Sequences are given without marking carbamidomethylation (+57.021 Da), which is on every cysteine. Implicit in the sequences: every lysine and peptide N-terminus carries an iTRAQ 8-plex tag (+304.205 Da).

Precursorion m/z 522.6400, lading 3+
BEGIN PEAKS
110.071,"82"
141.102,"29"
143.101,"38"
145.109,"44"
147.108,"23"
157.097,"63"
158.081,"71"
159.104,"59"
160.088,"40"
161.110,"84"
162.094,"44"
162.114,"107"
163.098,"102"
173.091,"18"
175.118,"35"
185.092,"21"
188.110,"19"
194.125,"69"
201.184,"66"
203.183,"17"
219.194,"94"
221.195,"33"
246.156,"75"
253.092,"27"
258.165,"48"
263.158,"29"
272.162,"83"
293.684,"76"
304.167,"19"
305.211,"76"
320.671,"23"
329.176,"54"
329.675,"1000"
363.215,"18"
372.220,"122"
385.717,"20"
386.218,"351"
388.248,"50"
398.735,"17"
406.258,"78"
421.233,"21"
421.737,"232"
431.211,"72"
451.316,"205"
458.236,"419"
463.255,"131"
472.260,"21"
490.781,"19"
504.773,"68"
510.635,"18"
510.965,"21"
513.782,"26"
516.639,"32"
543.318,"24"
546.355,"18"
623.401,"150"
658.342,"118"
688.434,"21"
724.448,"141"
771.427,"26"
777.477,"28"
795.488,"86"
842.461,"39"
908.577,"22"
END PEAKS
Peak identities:
  451.316 y1
  623.401 y3
  724.448 y4
  795.488 y5
  908.577 y6
  406.258 b1
  543.318 b2
  272.162 b2++
  658.342 b3
  329.675 b3++
  771.427 b4
  386.218 b4++
  842.461 b5
  421.737 b5++
  472.260 b6++
  777.477 y5-H2O
  263.158 b2-H2O++
  320.671 b3-H2O++
  463.255 b6-H2O++
  513.782 b7-H2O++
  516.639 prec-H2O+++
  173.091 AT internal
  253.092 HD internal
  110.071 immonium H
  305.211 whole tag
Potential peptides:
1. THDLATTAK (very strong)
Elemental formula: C54[13C]14H116N18[15N]2O21
Error: -3.4 ppm
Intensity explained: 58%
Bond coverage: 7 of 8
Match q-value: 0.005
Source protein: Fructose-bisphosphate aldolase (PTTT1_LOCUS32961, A0A8J9TRB0)
Residues: 140-148
Organism: Phaeodactylum tricornutum
Observed mass: 1564.898 Da
Order not shown by the fragments: T7-A8

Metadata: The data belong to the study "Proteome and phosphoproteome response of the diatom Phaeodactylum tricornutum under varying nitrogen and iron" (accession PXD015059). In terms of species, the sample is from Phaeodactylum tricornutum. Sample conditions: material: cells. Protease used: trypsin. Acquisition was done on LTQ Orbitrap Velos.